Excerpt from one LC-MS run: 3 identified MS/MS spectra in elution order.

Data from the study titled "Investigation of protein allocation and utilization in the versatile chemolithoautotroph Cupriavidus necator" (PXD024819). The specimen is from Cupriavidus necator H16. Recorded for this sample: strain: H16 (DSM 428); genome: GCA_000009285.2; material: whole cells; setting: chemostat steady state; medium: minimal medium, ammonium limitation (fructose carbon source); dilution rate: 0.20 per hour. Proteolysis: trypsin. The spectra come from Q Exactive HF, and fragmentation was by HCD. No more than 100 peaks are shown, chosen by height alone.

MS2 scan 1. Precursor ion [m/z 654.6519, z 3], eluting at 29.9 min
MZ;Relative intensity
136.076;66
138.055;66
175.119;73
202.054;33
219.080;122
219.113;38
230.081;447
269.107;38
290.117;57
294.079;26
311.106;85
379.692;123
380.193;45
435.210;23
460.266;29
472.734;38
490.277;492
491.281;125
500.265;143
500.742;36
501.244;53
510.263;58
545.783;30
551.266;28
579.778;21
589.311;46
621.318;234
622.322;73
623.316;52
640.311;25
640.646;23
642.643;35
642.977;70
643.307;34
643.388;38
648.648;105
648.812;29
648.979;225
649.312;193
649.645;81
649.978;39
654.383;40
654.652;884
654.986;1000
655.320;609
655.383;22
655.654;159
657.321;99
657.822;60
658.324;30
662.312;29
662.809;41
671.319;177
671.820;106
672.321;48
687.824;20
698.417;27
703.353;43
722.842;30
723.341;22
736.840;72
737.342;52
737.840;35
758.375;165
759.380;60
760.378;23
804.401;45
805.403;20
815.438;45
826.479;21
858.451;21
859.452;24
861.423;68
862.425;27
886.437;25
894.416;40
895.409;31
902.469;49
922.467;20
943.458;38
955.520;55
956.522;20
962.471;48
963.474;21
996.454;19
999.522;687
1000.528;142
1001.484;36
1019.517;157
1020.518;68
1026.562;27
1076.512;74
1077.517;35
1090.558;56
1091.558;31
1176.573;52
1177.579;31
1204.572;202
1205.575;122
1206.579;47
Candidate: RFGVEGGTGTGGQHMPFAR (prob. 99%)
Modified residues: none; Formula: C84H128N28O25S; Error: +0.6 ppm; Residues the ladder does not order: R1-V4, P16-A18
Explained peaks: y1 at 175.12 | int FA at 219.11 | int HM at 269.11 | y6++ at 379.69 | y6++ isotope at 380.19 | y7-NH3++ at 435.21 | b4 at 460.27 | b10-H2O++ at 472.73 | y4 at 490.28 | y4 isotope at 491.28 | y9++ at 500.74 | b11-H2O++ at 501.24 | y10++ at 551.27 | y11++ at 579.78 | b5 at 589.31 | y5 at 621.32 | y5 isotope at 622.32 | parent-H2O+++ at 648.65 | parent-NH3+++ at 648.98 | parent-NH3+++ isotope at 649.31 | parent-NH3+++ 2nd isotope at 649.65 | parent-NH3+++ 3rd isotope at 649.98 | parent+++ at 654.65 | parent+++ isotope at 654.99 | parent+++ 2nd isotope at 655.32 | parent+++ 3rd isotope at 655.65 | b14-H2O++ at 662.31 | b14-NH3++ at 662.81 | b14++ at 671.32 | b14++ isotope at 671.82 | b14++ 2nd isotope at 672.32 | b7 at 703.35 | b15++ at 736.84 | b15++ isotope at 737.34 | b15++ 2nd isotope at 737.84 | y6 at 758.38 | y6 isotope at 759.38 | y6 2nd isotope at 760.38 | b8 at 804.40 | b8 isotope at 805.40 | b9 at 861.42 | b9 isotope at 862.43 | y7 at 886.44 | b18++ at 894.42 | y8 at 943.46 | b10 at 962.47 | b10 isotope at 963.47 | b11-H2O at 1001.48 | b12 at 1076.51 | b12 isotope at 1077.52 | a13 at 1176.57 | a13 isotope at 1177.58 | b13 at 1204.57 | b13 isotope at 1205.58 | b13 2nd isotope at 1206.58

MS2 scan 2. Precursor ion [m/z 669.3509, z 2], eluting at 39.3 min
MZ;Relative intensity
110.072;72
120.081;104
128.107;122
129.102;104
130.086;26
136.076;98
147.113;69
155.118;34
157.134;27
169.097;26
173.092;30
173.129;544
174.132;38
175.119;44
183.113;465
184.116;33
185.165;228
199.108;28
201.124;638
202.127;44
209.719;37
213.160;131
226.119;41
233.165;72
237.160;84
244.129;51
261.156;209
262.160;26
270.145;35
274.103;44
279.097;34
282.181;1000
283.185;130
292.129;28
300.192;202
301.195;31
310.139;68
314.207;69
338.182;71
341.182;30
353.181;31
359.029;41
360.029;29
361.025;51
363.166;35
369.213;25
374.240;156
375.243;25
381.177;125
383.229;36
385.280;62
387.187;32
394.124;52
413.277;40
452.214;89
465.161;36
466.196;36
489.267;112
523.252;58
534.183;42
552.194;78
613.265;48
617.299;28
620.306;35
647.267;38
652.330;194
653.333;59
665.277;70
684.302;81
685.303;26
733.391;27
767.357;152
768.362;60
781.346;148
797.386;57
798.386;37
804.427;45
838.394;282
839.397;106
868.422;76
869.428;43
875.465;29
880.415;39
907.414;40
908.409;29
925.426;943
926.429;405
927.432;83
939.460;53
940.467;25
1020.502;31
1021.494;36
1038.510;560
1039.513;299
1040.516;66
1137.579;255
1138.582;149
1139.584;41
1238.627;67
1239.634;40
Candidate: VTVLSADYDLNK (prob. 99%)
Modified residues: none; Formula: C59H96N14O21; Error: -0.1 ppm; Residues the ladder does not order: none
Explained peaks: y1-H2O at 129.10 | y1-NH3 at 130.09 | immonium Y at 136.08 | y1 at 147.11 | a2 at 173.13 | a2 isotope at 174.13 | b2-H2O at 183.11 | b2-H2O isotope at 184.12 | int VL-CO at 185.17 | b2 at 201.12 | b2 isotope at 202.13 | int VL at 213.16 | y2-NH3 at 244.13 | y2 at 261.16 | y2 isotope at 262.16 | int SAD at 274.10 | int DY at 279.10 | b3-H2O at 282.18 | b3-H2O isotope at 283.19 | b3 at 300.19 | b3 isotope at 301.20 | int TVL at 314.21 | y3 at 374.24 | y3 isotope at 375.24 | a4 at 385.28 | int LSAD at 387.19 | int DYD at 394.12 | b4 at 413.28 | int ADYD at 465.16 | y4 at 489.27 | y5 at 652.33 | y5 isotope at 653.33 | y6 at 767.36 | y6 isotope at 768.36 | y7 at 838.39 | y7 isotope at 839.40 | y8-H2O at 907.41 | y8-H2O isotope at 908.41 | y8 at 925.43 | y8 isotope at 926.43 | y8 2nd isotope at 927.43 | y9-H2O at 1020.50 | y9 at 1038.51 | y9 isotope at 1039.51 | y9 2nd isotope at 1040.52 | y10 at 1137.58 | y10 isotope at 1138.58 | y10 2nd isotope at 1139.58 | y11 at 1238.63 | y11 isotope at 1239.63

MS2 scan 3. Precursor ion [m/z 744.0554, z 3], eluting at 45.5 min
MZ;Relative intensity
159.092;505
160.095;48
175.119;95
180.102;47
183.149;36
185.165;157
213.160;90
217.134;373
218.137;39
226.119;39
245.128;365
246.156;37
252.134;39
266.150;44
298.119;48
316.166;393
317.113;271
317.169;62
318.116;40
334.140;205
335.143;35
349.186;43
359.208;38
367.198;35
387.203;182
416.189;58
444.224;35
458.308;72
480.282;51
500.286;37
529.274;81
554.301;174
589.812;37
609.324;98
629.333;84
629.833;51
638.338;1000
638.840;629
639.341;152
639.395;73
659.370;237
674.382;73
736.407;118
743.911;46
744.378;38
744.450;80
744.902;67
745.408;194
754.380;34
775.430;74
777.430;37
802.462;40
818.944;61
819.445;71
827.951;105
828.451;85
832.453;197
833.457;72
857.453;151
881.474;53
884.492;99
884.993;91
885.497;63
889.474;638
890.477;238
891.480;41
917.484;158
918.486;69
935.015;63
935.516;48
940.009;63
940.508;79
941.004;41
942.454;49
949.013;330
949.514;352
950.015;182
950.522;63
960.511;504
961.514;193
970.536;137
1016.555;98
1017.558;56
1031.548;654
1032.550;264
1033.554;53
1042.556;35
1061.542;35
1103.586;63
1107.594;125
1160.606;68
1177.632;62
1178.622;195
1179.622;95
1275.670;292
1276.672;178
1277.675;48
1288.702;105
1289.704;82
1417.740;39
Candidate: GLNRVVYDVSGKPPATIEWE (prob. 99%)
Modified residues: none; Formula: C101H156N26O31; Error: +0.6 ppm; Residues the ladder does not order: G1-V6, P13-A15, W19-E20
Explained peaks: immonium W at 159.09 | immonium W isotope at 160.10 | int PPA at 266.15 | y2 at 334.14 | y2 isotope at 335.14 | int PPAT at 367.20 | int PPATI at 480.28 | int PPATIE at 609.32 | b6 at 639.40 | b15++ at 777.43 | b7 at 802.46 | b16-H2O++ at 818.94 | b16-H2O++ isotope at 819.45 | b16++ at 827.95 | b16++ isotope at 828.45 | b17++ at 884.49 | b17++ isotope at 884.99 | b17++ 2nd isotope at 885.50 | b8 at 917.48 | b8 isotope at 918.49 | b18-H2O++ at 940.01 | b18-H2O++ isotope at 940.51 | b18-H2O++ 2nd isotope at 941.00 | y8 at 942.45 | b18++ at 949.01 | b18++ isotope at 949.51 | b18++ 2nd isotope at 950.02 | b18++ 3rd isotope at 950.52 | b9 at 1016.56 | b9 isotope at 1017.56 | b10 at 1103.59 | b11 at 1160.61 | b12 at 1288.70 | b12 isotope at 1289.70